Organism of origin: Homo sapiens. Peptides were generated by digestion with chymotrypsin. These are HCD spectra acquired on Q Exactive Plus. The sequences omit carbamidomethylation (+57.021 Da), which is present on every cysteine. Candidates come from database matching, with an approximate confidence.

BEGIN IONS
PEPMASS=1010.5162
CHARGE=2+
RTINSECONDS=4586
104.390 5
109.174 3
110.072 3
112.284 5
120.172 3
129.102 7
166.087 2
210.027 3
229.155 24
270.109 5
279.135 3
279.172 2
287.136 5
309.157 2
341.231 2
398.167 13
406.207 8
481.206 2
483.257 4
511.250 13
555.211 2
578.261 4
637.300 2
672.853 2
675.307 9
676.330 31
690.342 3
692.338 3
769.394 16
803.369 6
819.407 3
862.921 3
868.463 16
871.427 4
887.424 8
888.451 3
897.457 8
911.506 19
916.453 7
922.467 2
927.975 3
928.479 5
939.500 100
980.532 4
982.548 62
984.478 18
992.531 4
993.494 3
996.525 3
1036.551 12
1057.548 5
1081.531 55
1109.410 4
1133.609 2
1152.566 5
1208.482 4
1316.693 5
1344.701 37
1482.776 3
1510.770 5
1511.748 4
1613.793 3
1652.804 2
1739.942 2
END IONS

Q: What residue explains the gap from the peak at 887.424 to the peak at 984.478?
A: That is a gap of 97.054, so it matches proline (P) (residue mass 97.053).

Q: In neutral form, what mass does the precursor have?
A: 2019.018 Da, obtained as 2 × (m/z − 1.00728).

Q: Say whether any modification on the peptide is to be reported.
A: Modifications to report: none.

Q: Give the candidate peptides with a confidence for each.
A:
1. LARQGQDVAPPPNPGDQIF (0.99)

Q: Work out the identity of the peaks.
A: y1 = 166.087 | internal-PGD = 270.109 | y2 = 279.172 | internal-PPN = 309.157 | b3 = 341.231 | internal-PGDQ = 398.167 | internal-PPPN = 406.207 | internal-PNPGD = 481.206 | internal-PGDQI = 511.250 | internal-PPNPGD = 578.261 | b13++ = 672.853 | y6 = 676.330 | b7 = 769.394 | b17-NH3++ = 862.921 | b8 = 868.463 | b17++ = 871.427 | y8 = 887.424 | a9 = 911.506 | b9-NH3 = 922.467 | b18++ = 927.975 | b18++ iso1 = 928.479 | b9 = 939.500 | y9 = 984.478 | b10 = 1036.551 | y10 = 1081.531 | b11 = 1133.609 | y11 = 1152.566 | b13 = 1344.701 | b16 = 1613.793